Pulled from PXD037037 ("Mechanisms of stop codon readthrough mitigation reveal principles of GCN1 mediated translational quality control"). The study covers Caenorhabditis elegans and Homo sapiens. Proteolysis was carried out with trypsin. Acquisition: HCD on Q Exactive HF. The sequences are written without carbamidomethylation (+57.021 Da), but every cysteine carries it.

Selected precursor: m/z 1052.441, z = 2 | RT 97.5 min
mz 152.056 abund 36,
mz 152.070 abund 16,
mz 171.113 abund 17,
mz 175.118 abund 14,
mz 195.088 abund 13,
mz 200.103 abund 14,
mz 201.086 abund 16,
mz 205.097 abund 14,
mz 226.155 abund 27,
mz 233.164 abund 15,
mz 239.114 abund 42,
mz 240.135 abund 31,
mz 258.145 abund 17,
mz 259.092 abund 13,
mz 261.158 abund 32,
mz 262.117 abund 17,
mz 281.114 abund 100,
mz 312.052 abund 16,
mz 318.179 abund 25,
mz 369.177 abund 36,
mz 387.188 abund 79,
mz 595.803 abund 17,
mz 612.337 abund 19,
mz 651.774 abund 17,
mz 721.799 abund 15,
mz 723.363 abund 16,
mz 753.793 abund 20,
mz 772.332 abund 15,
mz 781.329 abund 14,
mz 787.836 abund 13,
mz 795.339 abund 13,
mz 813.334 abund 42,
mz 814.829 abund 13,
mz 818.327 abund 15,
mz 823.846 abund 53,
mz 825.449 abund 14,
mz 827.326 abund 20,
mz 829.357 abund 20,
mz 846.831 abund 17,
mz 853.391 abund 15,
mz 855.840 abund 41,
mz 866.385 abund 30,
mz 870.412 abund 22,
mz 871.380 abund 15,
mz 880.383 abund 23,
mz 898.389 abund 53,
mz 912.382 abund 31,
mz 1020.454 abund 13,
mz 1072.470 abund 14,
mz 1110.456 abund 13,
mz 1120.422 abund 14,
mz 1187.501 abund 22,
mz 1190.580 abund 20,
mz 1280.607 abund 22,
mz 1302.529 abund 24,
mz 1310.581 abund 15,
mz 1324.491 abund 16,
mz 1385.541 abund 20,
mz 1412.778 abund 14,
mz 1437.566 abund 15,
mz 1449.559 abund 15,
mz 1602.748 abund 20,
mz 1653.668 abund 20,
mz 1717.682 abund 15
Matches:
- KEEPKEESDDDM[Oxidation]GFGLFD, confident
Modifications: oxidation on M12; Matched intensity: 52%
Ion assignments: int(GL) (171.113), int(GF) (205.097), int(PK) (226.155), int(LF-CO) (233.164), b2-H2O (240.135), b2 (258.145), int(EE) (259.092), int(LF) (261.158), int(GFG) (262.117), y2 (281.114), int(FGL) (318.179), b3-H2O (369.177), b3 (387.188), b5 (612.337), b11^2+ (651.774), b6-H2O (723.363), b13^2+ (753.793), b14-H2O^2+ (818.327), b14^2+ (827.326), b15-H2O^2+ (846.831), b7-NH3 (853.391), b15^2+ (855.840), b7 (870.412), b16^2+ (912.382), b9 (1072.470), b10 (1187.501), b11 (1302.529), b12 (1449.559), b14 (1653.668), y15 (1717.682)